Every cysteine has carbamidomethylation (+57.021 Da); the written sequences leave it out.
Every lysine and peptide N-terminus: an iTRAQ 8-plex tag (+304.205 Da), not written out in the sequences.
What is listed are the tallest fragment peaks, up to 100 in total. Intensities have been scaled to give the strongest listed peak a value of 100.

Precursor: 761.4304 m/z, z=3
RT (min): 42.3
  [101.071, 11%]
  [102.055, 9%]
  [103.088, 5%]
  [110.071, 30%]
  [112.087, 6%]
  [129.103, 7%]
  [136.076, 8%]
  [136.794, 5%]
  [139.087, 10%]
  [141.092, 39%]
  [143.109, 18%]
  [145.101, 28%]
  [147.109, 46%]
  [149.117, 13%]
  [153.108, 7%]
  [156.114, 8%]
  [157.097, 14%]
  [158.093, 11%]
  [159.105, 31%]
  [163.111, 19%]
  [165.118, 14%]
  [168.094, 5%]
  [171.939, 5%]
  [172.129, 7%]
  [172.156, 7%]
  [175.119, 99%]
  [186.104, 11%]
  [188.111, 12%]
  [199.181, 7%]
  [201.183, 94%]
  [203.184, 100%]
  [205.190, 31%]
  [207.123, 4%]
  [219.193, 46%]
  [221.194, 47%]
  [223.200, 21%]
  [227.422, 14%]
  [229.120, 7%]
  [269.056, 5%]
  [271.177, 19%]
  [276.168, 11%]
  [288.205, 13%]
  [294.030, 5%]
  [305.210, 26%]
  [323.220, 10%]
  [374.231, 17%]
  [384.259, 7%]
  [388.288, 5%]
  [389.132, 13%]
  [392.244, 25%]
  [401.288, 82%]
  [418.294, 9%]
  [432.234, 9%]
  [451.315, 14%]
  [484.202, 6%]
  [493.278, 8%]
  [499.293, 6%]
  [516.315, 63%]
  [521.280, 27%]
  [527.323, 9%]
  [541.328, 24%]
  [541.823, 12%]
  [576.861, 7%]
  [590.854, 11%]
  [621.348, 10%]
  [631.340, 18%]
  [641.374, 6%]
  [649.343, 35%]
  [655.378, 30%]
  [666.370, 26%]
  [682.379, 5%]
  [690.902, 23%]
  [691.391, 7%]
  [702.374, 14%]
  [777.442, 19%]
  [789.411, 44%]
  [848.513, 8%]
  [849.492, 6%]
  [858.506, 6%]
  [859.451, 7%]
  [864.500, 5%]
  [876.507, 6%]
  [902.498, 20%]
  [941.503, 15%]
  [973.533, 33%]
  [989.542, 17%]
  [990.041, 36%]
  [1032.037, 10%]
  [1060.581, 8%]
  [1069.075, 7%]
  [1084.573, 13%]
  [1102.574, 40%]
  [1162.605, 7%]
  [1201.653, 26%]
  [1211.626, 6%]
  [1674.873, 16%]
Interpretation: SEQKVEALSADDILR
Confidence: 0.99
Molecular formula: C84[13C]14H168N26[15N]2O33
Precursor mass error: -2.0 ppm
Explained intensity: 45%
Interpreted peaks: 175.12 y(1); 288.21 y(2); 401.29 y(3); 516.32 y(4); 631.34 y(5); 702.37 y(6); 789.41 y(7); 902.50 y(8); 973.53 y(9); 1102.57 y(10); 1201.65 y(11); 392.24 b(1); 521.28 b(2); 649.34 b(3); 541.33 b(4)^2; 590.85 b(5)^2; 655.38 b(6)^2; 690.90 b(7)^2; 941.50 b(12)^2; 158.09 y(1)-NH3; 271.18 y(2)-NH3; 384.26 y(3)-NH3; 499.29 y(4)-NH3; 1084.57 y(10)-H2O; 682.38 b(7)-NH3^2; 989.54 b(13)-NH3^2; 621.35 a(3); 389.13 internal SADD; 101.07 imm Q; 102.06 imm E; 112.09 imm R-NH3; 305.21 intact tag; 990.04 b(13)-NH3^2 13C

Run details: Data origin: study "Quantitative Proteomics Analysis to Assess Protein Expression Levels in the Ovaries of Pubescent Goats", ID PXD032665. The biological material was derived from Capra hircus. Ovarian proteins extracted, trypsin digested, iTRAQ labelled and pooled; Easy-nLC 1200 C18 nano-LC (60 min gradient) coupled to Orbitrap Exploris 480, nano-ESI positive, data-dependent acquisition with HCD. Sample details: strain: Anhui white goat; material: ovary; itraq mix: prepubertal and pubertal ovaries. The peptides result from digestion with trypsin.